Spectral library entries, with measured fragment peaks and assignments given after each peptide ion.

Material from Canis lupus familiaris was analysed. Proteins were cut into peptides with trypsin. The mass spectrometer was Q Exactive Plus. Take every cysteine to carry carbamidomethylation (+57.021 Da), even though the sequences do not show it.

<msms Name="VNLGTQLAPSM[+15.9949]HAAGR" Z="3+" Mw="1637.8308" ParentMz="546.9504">
<peak_mz>120.081 127.086 129.066 129.102 130.066 136.076 141.103 143.118 147.113 155.081 159.077 159.092 166.061 169.097 171.113 173.092 173.129 175.119 185.092 186.088 186.123 187.144 192.102 197.128 200.139 201.124 209.140 214.119 214.156 223.156 226.120 228.134 230.114 232.140 237.135 251.151 269.125 272.172 287.135 288.172 303.178 333.192 345.223 350.219 369.224 374.214 426.246 479.267 501.243 511.273 614.328 676.260 681.344 743.369 778.396 842.393 849.433 856.452 913.425 913.430 962.522 993.512 1091.559 1091.691</peak_mz>
<ab>1824 704 1121 7778 446 10000 621 716 2417 741 601 2949 3159 1561 475 442 573 3897 666 489 804 512 453 750 1079 708 1713 4244 462 1192 579 706 962 3923 6644 1153 1203 746 933 475 633 2252 789 2037 757 1070 1520 737 1849 1012 2592 556 548 3971 6041 4852 2102 6171 976 1431 826 2040 1282 1736</ab>
<ann>"" "" "" "" "" "" "" "" "" "" "" "" "" "" "" "" "" "y(1)" "" "" "a(2)" "" "" "" "" "" "" "b(2)" "" "" "" "" "" "y(2)" "" "" "" "" "" "" "y(3)" "" "" "" "" "y(4)" "" "" "" "y(5)" "" "" "y(7)-CH4SO" "" "y(8)-CH4SO" "y(8)" "y(9)-CH4SO" "" "" "y(9)" "y(10)-CH4SO" "" "" ""</ann>
</msms>
How sure: high, 90%
Lower-ranked matches: VNLGTQLAP[+15.9949]SMHAAGR (very low, 5%)